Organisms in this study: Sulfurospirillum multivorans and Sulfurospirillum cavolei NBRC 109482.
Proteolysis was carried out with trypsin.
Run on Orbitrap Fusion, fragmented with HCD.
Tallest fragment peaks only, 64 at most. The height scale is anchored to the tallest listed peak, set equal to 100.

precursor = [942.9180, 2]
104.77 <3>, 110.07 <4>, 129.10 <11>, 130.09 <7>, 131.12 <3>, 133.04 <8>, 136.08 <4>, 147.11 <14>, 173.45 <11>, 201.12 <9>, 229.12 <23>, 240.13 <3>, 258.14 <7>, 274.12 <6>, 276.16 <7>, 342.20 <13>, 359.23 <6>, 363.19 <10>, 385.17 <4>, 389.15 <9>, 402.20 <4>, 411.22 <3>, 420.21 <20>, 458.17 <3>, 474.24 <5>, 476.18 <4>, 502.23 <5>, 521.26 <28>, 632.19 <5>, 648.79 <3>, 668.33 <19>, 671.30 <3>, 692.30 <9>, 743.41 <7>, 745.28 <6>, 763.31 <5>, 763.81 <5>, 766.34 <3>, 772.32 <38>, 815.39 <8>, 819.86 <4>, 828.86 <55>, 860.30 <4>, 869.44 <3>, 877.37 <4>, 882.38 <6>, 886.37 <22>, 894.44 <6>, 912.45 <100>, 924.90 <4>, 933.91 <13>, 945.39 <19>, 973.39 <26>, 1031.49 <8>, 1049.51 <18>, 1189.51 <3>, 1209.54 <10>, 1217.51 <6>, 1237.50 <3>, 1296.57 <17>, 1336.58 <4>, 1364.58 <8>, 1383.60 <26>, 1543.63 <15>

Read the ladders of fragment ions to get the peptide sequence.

Precursor neutral mass is 1883.821 Da (m/z 942.9180, charge state 2+).

y ladder, read from the C-terminal end, beginning with water plus a proton (19.018):
y1 147.11: +128.09 = K
y2 276.16: +129.05 = E
y3 363.19: +87.03 = S
y4 420.21: +57.02 = G
y5 521.26: +101.05 = T
y6 668.33: +147.07 = F
y7 815.39: +147.06 = F
y8 912.45: +97.06 = P
y9 1049.51: +137.06 = H
y10 1209.54: +160.03 = C(+57.02)
y11 1296.57: +87.03 = S
y12 1383.60: +87.03 = S
y13 1543.63: +160.03 = C(+57.02)
End of the y ladder to MH+: 341.20 = a gap that this step does not resolve

b ions, from the N-terminus, starting at a proton (1.007):
b2 229.12: +228.11 = possibly D + L/I, or E + V, or M + P
b3 342.20: +113.08 = L/I
b4 502.23: +160.03 = C(+57.02)
b 973.39: +471.16 = a gap that this step does not resolve
b 1217.51: +244.12 = possibly F + P, or L/I + M
b 1364.58: +147.07 = F

Combined: {228.11}LC[+57.0215]SSC[+57.0215]HPFFTGSEK. These steps give only the mass of each gap. Read L as L or I.

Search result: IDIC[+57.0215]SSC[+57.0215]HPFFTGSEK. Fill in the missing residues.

228.11 Da is ID, whose residues add up to 228.111.
Total: 1883.818 Da calculated, 1883.821 Da from the precursor.

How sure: confident
Fragment ions:
912.45  y_8
828.86  y_14 2+
772.32  y_13 2+
521.26  y_5
973.39  b_8
1383.60  y_12
229.12  b_2
886.37  y_15 2+
420.21  y_4
945.39  a_8
668.33  y_6
1049.51  y_9
1296.57  y_11
1543.63  y_13
147.11  y_1
933.91  precursor-H2O 2+
342.20  b_3
129.10  y_1-H2O
363.19  y_3
1209.54  y_10
692.30  y_12 2+
389.15  DIC[+57.0215] internal
201.12  a_2
815.39  y_7
133.04  C(cam) immonium
1031.49  y_9-H2O
1364.58  b_11
258.14  y_2-H2O
130.09  y_1-NH3
276.16  y_2
894.44  y_8-H2O
274.12  IC[+57.0215] internal
1217.51  b_10
502.23  b_4
763.81  y_13-NH3 2+
763.31  y_13-H2O 2+
474.24  a_4
819.86  y_14-H2O 2+
476.18  DIC[+57.0215]S internal
110.07  H immonium
402.20  y_4-H2O
877.37  y_15-H2O 2+
1336.58  a_11
1189.51  a_10
648.79  y_11 2+